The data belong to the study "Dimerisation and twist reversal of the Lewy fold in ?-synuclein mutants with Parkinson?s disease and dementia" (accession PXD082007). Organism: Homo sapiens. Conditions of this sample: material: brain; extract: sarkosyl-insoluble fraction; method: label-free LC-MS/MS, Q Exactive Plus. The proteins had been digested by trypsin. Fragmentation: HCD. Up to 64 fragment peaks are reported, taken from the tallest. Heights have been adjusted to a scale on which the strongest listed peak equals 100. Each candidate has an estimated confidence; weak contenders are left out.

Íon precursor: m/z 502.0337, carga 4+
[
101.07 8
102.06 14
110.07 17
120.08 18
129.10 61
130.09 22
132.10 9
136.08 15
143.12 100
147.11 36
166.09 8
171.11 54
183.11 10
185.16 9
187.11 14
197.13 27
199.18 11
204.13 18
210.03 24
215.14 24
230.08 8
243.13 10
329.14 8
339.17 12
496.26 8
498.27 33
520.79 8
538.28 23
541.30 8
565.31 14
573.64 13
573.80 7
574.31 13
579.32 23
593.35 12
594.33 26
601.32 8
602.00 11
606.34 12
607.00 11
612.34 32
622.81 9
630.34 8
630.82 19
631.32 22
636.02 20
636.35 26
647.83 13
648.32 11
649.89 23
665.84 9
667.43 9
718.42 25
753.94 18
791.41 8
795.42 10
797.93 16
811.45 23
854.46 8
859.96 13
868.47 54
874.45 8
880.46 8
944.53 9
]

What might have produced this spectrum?
* VAVNDAHLLQYNHRVKK: 0.99

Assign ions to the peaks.
101.07 immonium Q
110.07 immonium H
129.10 y1-H2O
130.09 y1-NH3
136.08 immonium Y
143.12 a2
147.11 y1
171.11 b2
230.08 ND internal
329.14 VND internal
541.30 y13 3+
579.32 y14 3+
593.35 y9 2+
612.34 y15 3+
636.02 y16 3+
636.35 y16 3+ iso1
649.89 y10 2+
667.43 y5
718.42 y11 2+
753.94 y12 2+
811.45 y13 2+
859.96 y14-NH3 2+
868.47 y14 2+
944.53 y7

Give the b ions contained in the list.
b2.

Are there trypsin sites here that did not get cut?
2 (after R14 and K16).

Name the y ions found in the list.
y1, y5, y7, y9, y10, y11, y12, y13, y14, y15 and y16.